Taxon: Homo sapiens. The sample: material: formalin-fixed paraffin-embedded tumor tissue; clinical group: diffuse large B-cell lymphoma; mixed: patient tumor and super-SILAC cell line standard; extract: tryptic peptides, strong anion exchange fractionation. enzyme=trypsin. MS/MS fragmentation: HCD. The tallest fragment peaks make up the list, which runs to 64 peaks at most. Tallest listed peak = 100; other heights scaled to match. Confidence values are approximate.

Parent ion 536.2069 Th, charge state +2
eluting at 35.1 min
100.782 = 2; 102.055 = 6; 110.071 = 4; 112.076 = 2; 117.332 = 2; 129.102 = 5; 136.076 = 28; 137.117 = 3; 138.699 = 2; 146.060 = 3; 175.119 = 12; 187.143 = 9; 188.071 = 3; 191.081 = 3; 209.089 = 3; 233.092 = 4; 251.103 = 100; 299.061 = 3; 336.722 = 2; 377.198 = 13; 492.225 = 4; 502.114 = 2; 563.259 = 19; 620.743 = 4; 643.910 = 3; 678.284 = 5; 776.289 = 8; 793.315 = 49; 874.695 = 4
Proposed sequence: DYN(+0.98)DADMAR (prob. 99%)
Molecular formula: C42H62N12O19S | Monoisotopic mass: 1070.3975 Da | Share of listed intensity explained: 77% | Backbone bonds with an ion: 6 of 8 | Precursor neutral mass: 1070.399 Da
Explained peaks: y1+ +R at 175.119; y3+ +MA at 377.198; y4+ +D at 492.225; y5+ +A at 563.259; y6+ +D at 678.284; y7+ +N(+0.98) at 793.315; y7-NH3+ at 776.289; a2+ at 251.103; immonium Y at 136.076